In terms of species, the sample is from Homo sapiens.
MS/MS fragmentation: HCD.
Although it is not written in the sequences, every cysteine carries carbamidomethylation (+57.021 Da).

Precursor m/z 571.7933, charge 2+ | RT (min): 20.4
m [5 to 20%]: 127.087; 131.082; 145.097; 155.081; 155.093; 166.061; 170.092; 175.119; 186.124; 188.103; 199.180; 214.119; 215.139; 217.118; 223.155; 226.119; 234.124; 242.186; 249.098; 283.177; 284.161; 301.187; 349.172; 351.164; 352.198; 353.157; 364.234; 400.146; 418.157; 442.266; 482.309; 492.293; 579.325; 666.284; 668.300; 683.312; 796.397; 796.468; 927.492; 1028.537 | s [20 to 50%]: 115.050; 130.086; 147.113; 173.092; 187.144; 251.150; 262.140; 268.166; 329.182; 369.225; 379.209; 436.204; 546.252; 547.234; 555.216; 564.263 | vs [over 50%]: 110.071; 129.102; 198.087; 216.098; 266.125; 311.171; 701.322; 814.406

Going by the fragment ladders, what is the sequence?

Since the precursor at m/z 571.7933 has charge 2+, its neutral mass is 1141.572 Da.

y ladder, read from the C-terminal end, beginning with water plus a proton (19.018):
y1 147.113: +128.095 = K
y2 262.140: +115.027 = D
y3 349.172: +87.032 = S
y4 436.204: +87.032 = S
y5 564.263: +128.059 = Q
y6 701.322: +137.059 = H
y7 814.406: +113.084 = L/I
y8 927.492: +113.086 = L/I
y9 1028.537: +101.045 = T
Gap between the last y ion and the whole peptide (MH+): 114.04 = a mass that would fit N, or G + G

Start at 1.007 (a proton) and follow the b series from the N-terminus:
b? 115.050: +114.043 = a mass that would fit N, or G + G
b? 216.098: +101.048 = T
b? 329.182: +113.084 = L/I
b? 442.266: +113.084 = L/I
b? 579.325: +137.059 = H

Sequence with mass gaps: [114.043 Da]TLLHQSSDK. Mass does not tell L from I, so L stands for either.

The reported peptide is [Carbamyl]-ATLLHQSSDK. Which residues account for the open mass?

114.043 = [Carbamyl]-A (calculated 114.043)
The whole peptide comes to 1141.573 Da, against 1141.572 measured.

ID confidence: confident, 99%
Ions assigned:
Imm-H: 110.071
b1: 115.050
y1-H2O: 129.102
y1-NH3: 130.086
y1: 147.113
internal-TL-CO: 187.144
a2: 188.103
b2-H2O: 198.087
internal-TL: 215.139
b2: 216.098
internal-LH-CO: 223.155
internal-LH: 251.150
y2: 262.140
internal-HQ: 266.125
a3: 301.187
b3-H2O: 311.171
b3: 329.182
y3: 349.172
y6++: 351.164
internal-HQS: 353.157
internal-LLH: 364.234
internal-LHQ: 379.209
internal-QSSD: 418.157
y4: 436.204
b4: 442.266
internal-LLHQ: 492.293
y5-H2O: 546.252
y5-NH3: 547.234
y5: 564.263
b5: 579.325
y6-H2O: 683.312
y6: 701.322
y7-H2O: 796.397
y7: 814.406
y8: 927.492
y9: 1028.537